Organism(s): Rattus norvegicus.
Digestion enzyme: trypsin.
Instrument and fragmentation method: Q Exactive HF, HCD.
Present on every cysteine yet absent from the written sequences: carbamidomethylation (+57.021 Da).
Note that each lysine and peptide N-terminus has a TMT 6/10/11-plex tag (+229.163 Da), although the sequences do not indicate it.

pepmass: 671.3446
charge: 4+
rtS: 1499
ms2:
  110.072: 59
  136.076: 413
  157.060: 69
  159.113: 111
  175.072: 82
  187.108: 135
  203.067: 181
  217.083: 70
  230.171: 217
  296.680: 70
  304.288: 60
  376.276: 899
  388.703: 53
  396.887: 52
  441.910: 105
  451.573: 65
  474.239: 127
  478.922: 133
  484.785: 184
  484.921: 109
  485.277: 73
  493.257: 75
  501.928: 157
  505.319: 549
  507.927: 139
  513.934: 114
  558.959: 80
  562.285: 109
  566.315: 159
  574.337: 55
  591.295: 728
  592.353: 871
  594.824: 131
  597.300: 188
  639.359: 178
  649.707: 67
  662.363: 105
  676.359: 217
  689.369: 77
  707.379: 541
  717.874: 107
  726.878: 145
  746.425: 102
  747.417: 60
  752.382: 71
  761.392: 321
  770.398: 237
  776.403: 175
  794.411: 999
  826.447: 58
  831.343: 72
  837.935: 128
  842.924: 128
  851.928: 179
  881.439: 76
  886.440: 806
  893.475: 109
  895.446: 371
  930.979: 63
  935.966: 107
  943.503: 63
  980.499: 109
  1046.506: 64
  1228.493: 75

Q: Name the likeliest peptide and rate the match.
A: EDKHYGYTSYSVSDSEK, 0.99

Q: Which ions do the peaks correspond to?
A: 110.072 = immonium H, 136.076 = immonium Y, 159.113 = internal SV-CO, 175.072 = internal SD-CO, 187.108 = internal SV, 203.067 = internal SD, 217.083 = internal SE, 230.171 = intact tag, 296.680 = y3++, 376.276 = y1, 388.703 = y5-H2O++, 396.887 = b6+++, 474.239 = b2, 484.785 = b4++, 484.921 = b8+++, 505.319 = y2, 513.934 = b9+++, 566.315 = b5++, 574.337 = y3-H2O, 592.353 = y3, 594.824 = b6++, 597.300 = b11+++, 676.359 = b7++, 689.369 = y4-H2O, 707.379 = y4, 717.874 = b8-H2O++, 726.878 = b8++, 761.392 = b9-H2O++, 770.398 = b9++, 776.403 = y5-H2O, 794.411 = y5, 842.924 = b10-H2O++, 851.928 = b10++, 886.440 = b11-H2O++, 893.475 = y6, 895.446 = b11++, 935.966 = b12-H2O++

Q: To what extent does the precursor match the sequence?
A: That is an error of +2.4 ppm, since the calculated m/z is 671.3430.